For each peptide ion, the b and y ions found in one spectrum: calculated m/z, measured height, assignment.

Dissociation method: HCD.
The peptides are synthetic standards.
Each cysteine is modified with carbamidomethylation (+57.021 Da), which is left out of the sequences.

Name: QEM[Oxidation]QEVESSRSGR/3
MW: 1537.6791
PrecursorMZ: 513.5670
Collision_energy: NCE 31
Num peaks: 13
175.119 2 y1
258.108 11 b2
281.656 4 y5^2
319.172 3 y3
325.172 41 y6^2
389.694 57 y7^2
405.144 14 b3
439.228 97 y8^2
503.749 100 y9^2
567.779 86 y10^2
641.296 44 y11^2
682.791 2 b12^2
705.818 14 y12^2

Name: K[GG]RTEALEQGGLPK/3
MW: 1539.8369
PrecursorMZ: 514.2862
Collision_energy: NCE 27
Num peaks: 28
147.113 7 y1
244.166 78 y2
300.179 11 y6^2
315.172 7 b4^2
350.690 34 b5^2
357.250 5 y3
399.246 3 b2
407.233 43 b6^2
414.271 11 y4
421.243 12 y8^2
456.761 2 y9^2
471.293 85 y5
471.754 49 b7^2
535.783 17 b8^2
564.294 8 b9^2
592.805 13 b10^2
599.351 100 y6
629.337 21 b4
649.347 7 b11^2
649.857 5 y12^2
697.873 2 b12^2
700.374 97 b5
728.394 97 y7
813.458 54 b6
841.478 14 y8
912.515 5 y9
942.500 25 b7
1184.602 2 b10

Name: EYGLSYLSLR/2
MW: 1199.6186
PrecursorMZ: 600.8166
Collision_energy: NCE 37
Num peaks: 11
175.119 26 y1
288.203 7 y2
293.113 7 b2
350.135 9 b3
375.235 27 y3
488.319 51 y4
651.382 51 y5
738.414 100 y6
851.499 15 y7
908.520 71 y8
1071.583 3 y9

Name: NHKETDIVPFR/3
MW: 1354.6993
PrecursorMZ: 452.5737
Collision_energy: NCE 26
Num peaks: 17
175.119 8 y1
210.124 17 y3^2
252.109 6 b2
259.658 3 y4^2
322.187 3 y2
363.164 13 b6^2
419.240 100 y3
419.706 14 b7^2
469.241 4 b8^2
509.247 1 b4
518.309 19 y4
552.806 3 y9^2
610.294 3 b5
631.393 7 y5
725.321 10 b6
746.420 2 y6
838.405 16 b7

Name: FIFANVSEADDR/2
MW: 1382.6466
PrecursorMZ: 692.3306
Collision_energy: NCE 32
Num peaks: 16
175.119 26 y1
261.160 64 b2
290.146 45 y2
405.173 6 y3
408.228 17 b3
476.210 18 y4
479.265 4 b4
562.254 3 y10^2
593.308 3 b5
605.253 15 y5
692.285 100 y6
791.353 35 y7
905.396 61 y8
976.433 63 y9
1123.501 83 y10
1236.585 2 y11